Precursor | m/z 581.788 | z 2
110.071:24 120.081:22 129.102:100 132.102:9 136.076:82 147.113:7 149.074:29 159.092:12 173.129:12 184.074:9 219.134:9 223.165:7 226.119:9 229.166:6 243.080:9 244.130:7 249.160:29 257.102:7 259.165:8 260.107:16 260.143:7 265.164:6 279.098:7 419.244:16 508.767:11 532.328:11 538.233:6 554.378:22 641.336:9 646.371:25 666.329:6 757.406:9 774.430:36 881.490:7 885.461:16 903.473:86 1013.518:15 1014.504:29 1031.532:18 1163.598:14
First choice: MQEQNIRLM - 0.99
Molecular formula: C47H83N15O15S2
Calculated monoisotopic mass: 1161.5634 Da
Intensity explained: 37%
Protein: E3 ubiquitin-protein ligase BRE1A (RNF20, Q5VTR2)
Location: 742-750
Stretches of unproven order: R7-L8
Ion assignments:
b(2)-NH3: 243.080
b(2): 260.107
y(3): 419.244
y(4): 532.328
y(5): 646.371
y(6)-NH3: 757.406
y(6): 774.430
y(7)-H2O: 885.461
y(7): 903.473
b(8): 1013.518
y(8)-NH3: 1014.504
y(8): 1031.532

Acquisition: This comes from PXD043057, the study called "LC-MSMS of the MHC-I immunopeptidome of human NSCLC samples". organism=Homo sapiens. Recorded for this sample: material: lung tumor tissue; clinical group: non-small cell lung carcinoma; extract: MHC class I immunoprecipitation (W6/32), eluted peptides. No protease was added before measurement. MS instrument: orbitrap.